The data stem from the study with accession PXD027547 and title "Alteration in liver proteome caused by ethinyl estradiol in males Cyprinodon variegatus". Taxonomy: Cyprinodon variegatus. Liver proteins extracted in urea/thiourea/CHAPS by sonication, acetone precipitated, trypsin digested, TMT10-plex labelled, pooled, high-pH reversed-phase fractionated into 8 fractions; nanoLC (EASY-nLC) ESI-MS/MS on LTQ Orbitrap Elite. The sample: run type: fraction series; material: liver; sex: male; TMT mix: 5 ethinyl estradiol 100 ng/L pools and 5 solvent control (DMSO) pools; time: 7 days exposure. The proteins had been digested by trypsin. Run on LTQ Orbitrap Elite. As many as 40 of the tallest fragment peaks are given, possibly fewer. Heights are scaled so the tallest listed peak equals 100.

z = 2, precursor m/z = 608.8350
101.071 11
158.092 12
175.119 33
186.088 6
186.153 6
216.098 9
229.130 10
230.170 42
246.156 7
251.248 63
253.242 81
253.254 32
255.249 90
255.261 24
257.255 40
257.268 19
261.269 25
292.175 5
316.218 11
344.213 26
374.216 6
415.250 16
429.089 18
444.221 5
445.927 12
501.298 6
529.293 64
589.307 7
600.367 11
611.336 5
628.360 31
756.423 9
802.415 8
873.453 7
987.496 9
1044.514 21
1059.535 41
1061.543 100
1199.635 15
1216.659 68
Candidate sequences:
1. [TMT6plex]-NANVQSQAR	0.99
Precursor error: +2.6 ppm
Bonds covered: 8 of 8
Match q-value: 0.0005
Observed mass: 1215.655 Da
Order not shown by the fragments: none
Interpreted peaks:
175.119: y1
246.156: y2
374.216: y3
589.307: y5
802.415: y7
873.453: y8
344.213: b1
415.250: b2
529.293: b3
628.360: b4
756.423: b5
158.092: y1-NH3
229.130: y2-NH3
444.221: y4-NH3
611.336: b4-NH3
316.218: a1
501.298: a3
600.367: a4
1216.659: precursor
101.071: imm(Q)
230.170: tag ion